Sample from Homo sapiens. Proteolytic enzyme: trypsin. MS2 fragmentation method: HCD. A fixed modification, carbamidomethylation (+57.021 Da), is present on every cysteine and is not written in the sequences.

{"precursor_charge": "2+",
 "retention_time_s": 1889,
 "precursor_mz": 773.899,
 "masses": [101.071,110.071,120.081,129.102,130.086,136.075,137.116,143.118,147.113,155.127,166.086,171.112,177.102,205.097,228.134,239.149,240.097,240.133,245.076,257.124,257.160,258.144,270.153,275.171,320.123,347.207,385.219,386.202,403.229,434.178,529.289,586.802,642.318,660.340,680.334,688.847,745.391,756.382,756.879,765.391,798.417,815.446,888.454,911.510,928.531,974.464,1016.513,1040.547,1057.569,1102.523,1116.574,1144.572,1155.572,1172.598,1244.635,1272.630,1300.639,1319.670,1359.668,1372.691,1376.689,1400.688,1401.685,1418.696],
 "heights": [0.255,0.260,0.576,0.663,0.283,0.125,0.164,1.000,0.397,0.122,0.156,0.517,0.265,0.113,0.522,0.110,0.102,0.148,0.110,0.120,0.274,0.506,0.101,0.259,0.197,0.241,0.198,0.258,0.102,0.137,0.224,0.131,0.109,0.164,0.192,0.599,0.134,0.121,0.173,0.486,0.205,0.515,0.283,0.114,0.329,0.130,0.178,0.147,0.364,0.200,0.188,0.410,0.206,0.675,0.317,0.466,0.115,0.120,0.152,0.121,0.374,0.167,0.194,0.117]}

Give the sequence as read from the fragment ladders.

With a charge of 2+, the precursor at m/z 773.899 amounts to 1545.783 Da as a neutral molecule.

y ladder from the C-terminus, baseline water + proton = 19.018:
y1 147.113: +128.095 = K
y2 275.171: +128.058 = Q
y3 403.229: +128.058 = Q
y? 815.446: +412.217 = a gap of unknown composition
y? 928.531: +113.085 = L/I
y? 1057.569: +129.038 = E
y? 1172.598: +115.029 = D
y? 1319.670: +147.072 = F
y? 1376.689: +57.019 = G
Difference between MH+ and the last y ion: 170.10 = a gap (could be A + V, or G + L/I, in either order)

b ladder as read from the N-terminus, with a proton (1.007) as the base:
b2 171.112: +170.105 = a gap (could be A + V, or G + L/I, in either order)
b3 228.134: +57.022 = G
b? 888.454: +660.320 = a gap of unknown composition
b? 1016.513: +128.059 = Q
b? 1144.572: +128.059 = Q
b? 1272.630: +128.058 = Q
b? 1400.688: +128.058 = Q
Delta mass, final b ion to full peptide (MH+ minus water): 128.09 = K

Between the cleavages of b 888.454 and y 815.446, by the precursor mass: 156.10 = R

These steps get as far as [gap 170.105]GFDELRQQQQK, leaving the gaps open. Any L could be I.

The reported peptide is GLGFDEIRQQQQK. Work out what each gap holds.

170.105 = GL (calculated 170.106)
Total: 1545.790 Da calculated, 1545.783 Da from the precursor.

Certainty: 99%
Matched peaks: immonium Q at 101.07, immonium F at 120.08, y1-H2O at 129.10, y1-NH3 at 130.09, a2 at 143.12, y1 at 147.11, b2 at 171.11, int. GF-CO at 177.10, int. GF at 205.10, b3 at 228.13, int. DE at 245.08, int. QQ at 257.12, y2-H2O at 257.16, y2-NH3 at 258.14, y2 at 275.17, int. GFD at 320.12, y3-H2O at 385.22, y3-NH3 at 386.20, y3 at 403.23, y8^2+ at 529.29, y9^2+ at 586.80, y5-NH3 at 642.32, y10^2+ at 660.34, y11-NH3^2+ at 680.33, y11^2+ at 688.85, y12^2+ at 745.39, p-NH3^2+ at 765.39, y6-NH3 at 798.42, y6 at 815.45, b8 at 888.45, y7-NH3 at 911.51, y7 at 928.53, b9 at 1016.51, y8-NH3 at 1040.55, y8 at 1057.57, a10 at 1116.57, b10 at 1144.57, y9-NH3 at 1155.57, y9 at 1172.60, a11 at 1244.64, b11 at 1272.63, y10 at 1319.67, y11-NH3 at 1359.67, a12 at 1372.69, y11 at 1376.69, b12 at 1400.69, b12 isotope at 1401.69